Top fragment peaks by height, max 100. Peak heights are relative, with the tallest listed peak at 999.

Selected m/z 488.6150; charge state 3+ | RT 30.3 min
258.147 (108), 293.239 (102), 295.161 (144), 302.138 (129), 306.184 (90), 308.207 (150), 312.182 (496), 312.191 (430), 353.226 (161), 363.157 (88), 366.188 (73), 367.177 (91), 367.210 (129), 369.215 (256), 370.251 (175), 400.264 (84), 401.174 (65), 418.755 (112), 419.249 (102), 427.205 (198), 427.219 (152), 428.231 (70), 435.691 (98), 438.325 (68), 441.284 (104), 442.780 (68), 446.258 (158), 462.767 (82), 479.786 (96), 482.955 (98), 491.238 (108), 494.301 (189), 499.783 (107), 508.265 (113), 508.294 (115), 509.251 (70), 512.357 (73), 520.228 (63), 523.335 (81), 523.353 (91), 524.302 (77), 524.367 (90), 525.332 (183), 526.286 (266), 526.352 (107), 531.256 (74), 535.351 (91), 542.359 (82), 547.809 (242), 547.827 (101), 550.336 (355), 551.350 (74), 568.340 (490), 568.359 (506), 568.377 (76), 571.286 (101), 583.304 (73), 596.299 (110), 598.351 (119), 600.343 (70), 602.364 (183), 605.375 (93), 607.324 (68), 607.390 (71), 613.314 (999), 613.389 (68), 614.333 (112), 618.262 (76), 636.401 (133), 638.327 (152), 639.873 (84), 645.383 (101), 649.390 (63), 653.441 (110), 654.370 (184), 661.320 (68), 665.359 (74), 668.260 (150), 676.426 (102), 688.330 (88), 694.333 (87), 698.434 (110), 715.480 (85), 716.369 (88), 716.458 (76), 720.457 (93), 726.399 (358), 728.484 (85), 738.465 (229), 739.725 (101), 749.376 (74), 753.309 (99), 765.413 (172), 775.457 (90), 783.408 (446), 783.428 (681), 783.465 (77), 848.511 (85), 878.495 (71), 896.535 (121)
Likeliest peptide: (+57.02)-KLAPTIGISVDHR 0.70; or K(+57.02)LAPTIGISVDHR 0.15
Positional isomers that this scan does not fully resolve.
Measured neutral mass: 1462.823 Da
Ion assignments (best match):
m/z 258.147: internal-GIS
m/z 295.161: y2-NH3+
m/z 302.138: internal-SVD
m/z 312.182: y2+
m/z 353.226: b3-NH3+
m/z 370.251: b3+
m/z 427.205: y3+
m/z 482.955: parent-NH3+++
m/z 508.265: y4-H2O+
m/z 509.251: y4-NH3+
m/z 526.286: y4+
m/z 547.809: y10++
m/z 550.336: b5-H2O+
m/z 568.340: b11-NH3++
m/z 568.359: b5+
m/z 613.314: y5+
m/z 639.873: y12++
m/z 645.383: b12++
m/z 720.457: b7-H2O+
m/z 726.399: y6+
m/z 738.465: b7+
m/z 765.413: y7-H2O+
m/z 783.408: y7+
m/z 878.495: y8-H2O+

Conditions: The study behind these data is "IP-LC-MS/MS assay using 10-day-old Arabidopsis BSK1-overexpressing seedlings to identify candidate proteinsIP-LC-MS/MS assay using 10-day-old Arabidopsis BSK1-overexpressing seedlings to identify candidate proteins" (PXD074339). The biological material was derived from Arabidopsis thaliana. Conditions of this sample: material: seedlings; time: 10 days; extract: anti-GFP immunoprecipitation. The protease here was trypsin. The spectra come from timsTOF Pro, and fragmentation was by CID.